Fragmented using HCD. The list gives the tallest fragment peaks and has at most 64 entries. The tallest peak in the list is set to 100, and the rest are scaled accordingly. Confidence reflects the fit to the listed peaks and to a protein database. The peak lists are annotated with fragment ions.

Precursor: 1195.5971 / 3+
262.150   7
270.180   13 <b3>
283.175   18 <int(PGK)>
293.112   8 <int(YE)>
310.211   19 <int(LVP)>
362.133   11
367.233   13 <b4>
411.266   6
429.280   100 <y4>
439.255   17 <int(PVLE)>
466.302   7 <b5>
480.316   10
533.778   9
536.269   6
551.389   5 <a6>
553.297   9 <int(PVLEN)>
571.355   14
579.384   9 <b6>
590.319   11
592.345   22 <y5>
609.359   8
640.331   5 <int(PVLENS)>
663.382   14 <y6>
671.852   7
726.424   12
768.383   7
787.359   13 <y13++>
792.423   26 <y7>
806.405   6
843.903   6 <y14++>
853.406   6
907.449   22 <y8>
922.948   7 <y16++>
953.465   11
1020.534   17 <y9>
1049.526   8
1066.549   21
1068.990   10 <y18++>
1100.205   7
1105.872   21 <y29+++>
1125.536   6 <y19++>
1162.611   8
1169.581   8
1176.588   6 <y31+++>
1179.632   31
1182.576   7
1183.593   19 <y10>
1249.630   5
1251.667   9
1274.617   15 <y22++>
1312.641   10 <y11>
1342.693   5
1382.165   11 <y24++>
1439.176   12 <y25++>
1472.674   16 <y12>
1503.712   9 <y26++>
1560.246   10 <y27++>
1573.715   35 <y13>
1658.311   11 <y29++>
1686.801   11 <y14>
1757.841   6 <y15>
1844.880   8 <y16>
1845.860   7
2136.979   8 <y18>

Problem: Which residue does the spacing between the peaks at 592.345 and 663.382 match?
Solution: Gap of 71.037 observed, consistent with residue mass 71.037 for alanine (A).

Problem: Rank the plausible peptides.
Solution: GLVPVLENSQGQLIYESAITC[Carbamidomethyl]EYLDEAYPGKK (prob. 99%)